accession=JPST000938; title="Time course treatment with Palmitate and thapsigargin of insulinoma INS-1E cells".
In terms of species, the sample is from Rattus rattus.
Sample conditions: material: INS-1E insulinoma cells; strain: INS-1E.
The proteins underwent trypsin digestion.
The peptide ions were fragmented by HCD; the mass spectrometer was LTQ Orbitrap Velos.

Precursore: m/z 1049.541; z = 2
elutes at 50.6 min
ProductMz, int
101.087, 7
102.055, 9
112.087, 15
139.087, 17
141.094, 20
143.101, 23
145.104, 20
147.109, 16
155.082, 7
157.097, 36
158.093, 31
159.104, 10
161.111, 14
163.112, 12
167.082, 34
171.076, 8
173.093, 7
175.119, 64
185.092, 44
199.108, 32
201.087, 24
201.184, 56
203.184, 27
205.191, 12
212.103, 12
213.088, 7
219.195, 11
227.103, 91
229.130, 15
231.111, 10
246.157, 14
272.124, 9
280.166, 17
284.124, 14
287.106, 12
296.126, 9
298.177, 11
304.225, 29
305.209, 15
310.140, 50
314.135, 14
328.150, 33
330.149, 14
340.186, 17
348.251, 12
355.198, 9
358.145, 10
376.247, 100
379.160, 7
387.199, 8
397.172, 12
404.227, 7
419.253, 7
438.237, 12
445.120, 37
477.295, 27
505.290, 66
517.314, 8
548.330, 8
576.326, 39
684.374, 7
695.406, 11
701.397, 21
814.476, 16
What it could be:
1. [iTRAQ8plex]-AEAFM[Oxidation]SPETLPSLGTAR, very strong, 99%
Mods: an iTRAQ 8-plex tag on the N-terminus and oxidation on M5
Intensity explained: 46%
Cleavages seen: 9 of 16
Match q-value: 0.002
Order not fixed by the main ion series: F4-T9, P11-S12, G14-T15
Fragment annotation: b1 (376.247), b2 (505.290), y1 (175.119), PET-H2O internal (310.140), b3 (576.326), PET internal (328.150), y1-NH3 (158.093), a2 (477.295), y7 (701.397), LPS-H2O internal (280.166), y8 (814.476), Imm-R-NH3 (112.087), y2-NH3 (229.130), cleaved tag (305.209), SPE internal (314.135), y2 (246.157), a1 (348.251), LPS internal (298.177), PSLG internal (355.198), Imm-E (102.055), SPE-H2O internal (296.126), y5 (517.314), y4-NH3 (387.199), a3 (548.330), y4 (404.227), y7-NH3 (684.374)